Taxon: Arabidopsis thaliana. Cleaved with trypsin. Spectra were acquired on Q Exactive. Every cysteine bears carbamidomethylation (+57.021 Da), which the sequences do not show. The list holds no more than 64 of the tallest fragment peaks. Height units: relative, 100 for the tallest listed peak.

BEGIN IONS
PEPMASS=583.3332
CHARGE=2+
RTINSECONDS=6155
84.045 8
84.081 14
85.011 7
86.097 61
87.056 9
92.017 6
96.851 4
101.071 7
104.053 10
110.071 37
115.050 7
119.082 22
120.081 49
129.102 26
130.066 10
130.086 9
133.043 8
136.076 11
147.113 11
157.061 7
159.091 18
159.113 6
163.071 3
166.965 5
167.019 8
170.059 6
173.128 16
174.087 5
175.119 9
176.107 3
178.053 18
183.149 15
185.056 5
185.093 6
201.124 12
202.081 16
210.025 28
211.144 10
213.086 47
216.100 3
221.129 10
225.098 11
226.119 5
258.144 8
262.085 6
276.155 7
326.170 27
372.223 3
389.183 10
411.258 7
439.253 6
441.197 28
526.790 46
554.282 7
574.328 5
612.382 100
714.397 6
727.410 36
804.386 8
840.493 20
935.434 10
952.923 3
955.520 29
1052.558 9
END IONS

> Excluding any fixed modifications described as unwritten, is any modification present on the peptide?
No.

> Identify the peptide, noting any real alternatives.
{"LPDIDPVLQR": "99%"}

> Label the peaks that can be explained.
84.045  Imm-Q-NH3
86.097  Imm-L/I
101.071  Imm-Q
175.119  y1
183.149  a2
211.144  b2
326.170  b3
411.258  a4
439.253  b4
441.197  internal PDID
526.790  y9²⁺
554.282  b5
574.328  precursor-H2O²⁺
612.382  y5
727.410  y6
840.493  y7
955.520  y8

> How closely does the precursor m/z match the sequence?
Taking 583.3324 as the calculated m/z, the error equals +1.3 ppm.

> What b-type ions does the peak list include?
b2, b3, b4 and b5.

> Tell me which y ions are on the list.
y1, y5, y6, y7, y8 and y9.

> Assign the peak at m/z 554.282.
Assignment for m/z 554.282: b5, i.e. the first 5 residues (LPDID), charge 1+.